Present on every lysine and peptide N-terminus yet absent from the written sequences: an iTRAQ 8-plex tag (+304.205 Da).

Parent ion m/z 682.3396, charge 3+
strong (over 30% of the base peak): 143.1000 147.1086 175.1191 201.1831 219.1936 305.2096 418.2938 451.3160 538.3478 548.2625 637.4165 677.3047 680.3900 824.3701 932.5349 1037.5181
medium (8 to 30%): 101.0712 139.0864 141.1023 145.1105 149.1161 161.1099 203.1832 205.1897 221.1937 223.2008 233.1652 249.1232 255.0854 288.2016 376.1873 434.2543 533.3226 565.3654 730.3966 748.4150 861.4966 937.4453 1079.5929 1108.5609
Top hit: LFDQGGDAIFEQMNR (99%)
Molecular formula: C82[13C]7H137N24[15N]O28S; Error: -1.0 ppm; Share of listed intensity explained: 36%; Bond coverage: 9 of 14; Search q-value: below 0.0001; Source protein: Complex III subunit 9 (A0A3Q1FY40); Taxon: Acanthochromis polyacanthus; Measured neutral mass: 2043.997 Da; Residues whose order the peaks leave open: Q4-D7, Q12-N14
Labelled peaks: y1 = 175.1191, y4 = 548.2625, y5 = 677.3047, y6 = 824.3701, y7 = 937.4453, b1 = 418.2938, b2 = 565.3654, b3 = 680.3900, b7 = 1037.5181, b8 = 1108.5609, Imm-Q = 101.0712, whole tag = 305.2096
Probably mixed in: EVQSLAFLDVVSK, 3+, precursor 681.73. Ions: y1 = 451.3160, b2 = 533.3226, y2 = 538.3478, y3 = 637.4165, b4 = 748.4150, b5 = 861.4966, b6 = 932.5349

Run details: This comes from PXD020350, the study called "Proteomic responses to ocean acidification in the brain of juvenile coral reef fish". Sample organism: Acanthochromis polyacanthus. Proteins were subjected to digestion with trypsin. The mass spectrometer used for acquisition was Q Exactive HF.